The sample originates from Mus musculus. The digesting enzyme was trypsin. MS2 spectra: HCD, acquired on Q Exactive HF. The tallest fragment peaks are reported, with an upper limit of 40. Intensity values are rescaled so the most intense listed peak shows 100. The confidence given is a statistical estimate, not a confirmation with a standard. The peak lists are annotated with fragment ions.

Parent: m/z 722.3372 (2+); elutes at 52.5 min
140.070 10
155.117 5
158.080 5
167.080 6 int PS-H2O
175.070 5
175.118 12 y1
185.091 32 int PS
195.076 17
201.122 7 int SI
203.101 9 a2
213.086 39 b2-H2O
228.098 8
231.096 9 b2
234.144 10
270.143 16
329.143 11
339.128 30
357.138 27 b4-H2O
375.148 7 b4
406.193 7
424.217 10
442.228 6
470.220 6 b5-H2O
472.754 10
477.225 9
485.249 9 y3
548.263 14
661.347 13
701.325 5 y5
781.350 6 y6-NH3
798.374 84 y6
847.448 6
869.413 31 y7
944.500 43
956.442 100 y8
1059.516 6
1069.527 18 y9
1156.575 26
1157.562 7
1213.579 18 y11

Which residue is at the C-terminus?
Arginine (R).

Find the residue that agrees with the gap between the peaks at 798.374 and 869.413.
The spacing of 71.039 matches alanine (A), whose residue mass is 71.037.

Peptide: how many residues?
Peptide length = 13 residues.

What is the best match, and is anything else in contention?
#1 ETGSISAPSEYFR (confidence 0.99)
Looks chimeric with: SSLPDPSVLAAGDSK/2 at m/z 722.37, with b2 175.07, y2 234.14, y4 406.19, y5 477.23, y6 548.26, y7 661.35, y9 847.45, y10 944.50, y12 1156.58